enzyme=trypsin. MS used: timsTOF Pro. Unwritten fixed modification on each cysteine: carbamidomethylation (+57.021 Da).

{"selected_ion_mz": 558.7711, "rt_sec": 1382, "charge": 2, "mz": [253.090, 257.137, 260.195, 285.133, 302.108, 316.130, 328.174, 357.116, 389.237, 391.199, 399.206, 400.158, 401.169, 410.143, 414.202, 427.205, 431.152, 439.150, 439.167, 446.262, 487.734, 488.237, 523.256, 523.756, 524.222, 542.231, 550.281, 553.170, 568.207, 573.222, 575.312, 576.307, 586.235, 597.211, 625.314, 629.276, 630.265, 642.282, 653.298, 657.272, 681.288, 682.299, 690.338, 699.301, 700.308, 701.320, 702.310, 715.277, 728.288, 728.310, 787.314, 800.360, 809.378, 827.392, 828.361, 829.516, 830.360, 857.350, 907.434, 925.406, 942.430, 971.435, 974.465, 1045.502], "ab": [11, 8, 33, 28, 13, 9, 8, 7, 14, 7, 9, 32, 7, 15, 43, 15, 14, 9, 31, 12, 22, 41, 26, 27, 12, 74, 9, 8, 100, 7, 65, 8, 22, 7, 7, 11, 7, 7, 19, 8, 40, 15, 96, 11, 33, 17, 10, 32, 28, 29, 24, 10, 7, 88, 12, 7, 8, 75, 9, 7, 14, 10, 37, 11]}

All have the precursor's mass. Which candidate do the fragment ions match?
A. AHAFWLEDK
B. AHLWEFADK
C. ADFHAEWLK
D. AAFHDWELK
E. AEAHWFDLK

AAFHDWELK, option D. Count the b and y ions that match: 4 for A, 2 for B, 6 for C, 14 for D and 4 for E.

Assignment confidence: 99%
Fragment matches: internal HDWE = 568.207; y5 = 690.338; y6 = 827.392; b7 = 857.350; b5 = 542.231; y4 = 575.312; y6^2 = 414.202; y7 = 974.465; y2 = 260.195; internal FHD = 400.158; internal HDW = 439.167; b6 = 728.310; internal FH = 285.133; y8^2 iso1 = 523.756; y8^2 = 523.256; y7^2 = 487.734; internal FHDW = 586.235; b4 = 427.205; y3 = 389.237; internal DWE = 431.152; b5-H2O = 524.222; y8 = 1045.502; internal HD = 253.090; internal FH-CO = 257.137; y6-H2O = 809.378